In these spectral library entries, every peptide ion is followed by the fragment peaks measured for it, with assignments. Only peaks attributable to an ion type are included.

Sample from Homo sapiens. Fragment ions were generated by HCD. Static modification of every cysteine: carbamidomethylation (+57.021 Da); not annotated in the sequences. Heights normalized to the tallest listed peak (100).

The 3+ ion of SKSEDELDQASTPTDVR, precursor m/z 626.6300
175.121 9 y1
216.136 6 b2
244.095 18 int(DQ)
245.079 7 int(ED)
257.165 4 y2-NH3
274.189 100 y2
294.162 22 y5++
358.166 4 int(DEL)
490.259 5 y4
587.319 60 y5
658.273 5 b6-H2O
676.279 8 b6
688.373 15 y6
775.398 31 y7
789.372 6 b7
846.432 6 y8
904.398 8 b8
Confidence in the match: good, 90%